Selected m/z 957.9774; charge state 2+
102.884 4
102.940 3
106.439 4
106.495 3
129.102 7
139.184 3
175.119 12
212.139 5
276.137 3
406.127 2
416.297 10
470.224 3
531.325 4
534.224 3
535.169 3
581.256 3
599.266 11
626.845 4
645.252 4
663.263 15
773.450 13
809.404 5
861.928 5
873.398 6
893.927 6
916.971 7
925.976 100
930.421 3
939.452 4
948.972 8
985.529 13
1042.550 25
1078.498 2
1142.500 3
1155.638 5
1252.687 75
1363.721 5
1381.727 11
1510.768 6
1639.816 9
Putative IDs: {"KM[+15.9949]EEEPLGPDLEDLKR": "high"}
Modifications: oxidation on M2
Formula: C81H135N21O30S
Precursor mass error: -0.1 ppm
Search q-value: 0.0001
Protein match: Dystrophin (DMD, P11532)
Taxon: Homo sapiens
Order taken from the database: P9-D10, L11-E12, L14-K15
Matched peaks: y1 (175.119); b2-CH4SO (212.139); b2 (276.137); internal M[+15.9949]EE (406.127); y3 (416.297); b4-CH4SO (470.224); y4 (531.325); b4 (534.224); internal M[+15.9949]EEE (535.169); b5-CH4SO (599.266); y11²⁺ (626.845); b5-H2O (645.252); b5 (663.263); y6 (773.450); b7-CH4SO (809.404); y15-CH4SO²⁺ (861.928); b7 (873.398); y15²⁺ (893.927); precursor-CH4SO²⁺ (925.976); b8 (930.421); precursor-H2O²⁺ (948.972); y8 (985.529); y9 (1042.550); b10-CH4SO (1078.498); b10 (1142.500); y10 (1155.638); y11 (1252.687); y12-H2O (1363.721); y12 (1381.727); y13 (1510.768); y14 (1639.816)

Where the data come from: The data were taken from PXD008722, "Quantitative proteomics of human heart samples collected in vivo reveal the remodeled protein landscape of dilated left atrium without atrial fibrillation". The sample was prepared from Homo sapiens. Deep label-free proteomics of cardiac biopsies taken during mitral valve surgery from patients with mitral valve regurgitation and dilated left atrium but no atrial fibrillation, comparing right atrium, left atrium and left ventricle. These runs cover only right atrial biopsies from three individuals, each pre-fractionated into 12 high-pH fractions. Conditions of this sample: material: right atrium biopsy; clinical group: mitral valve regurgitation; fraction: 4. Digestion enzyme: trypsin. Acquisition details: instrument Q Exactive, fragmentation HCD.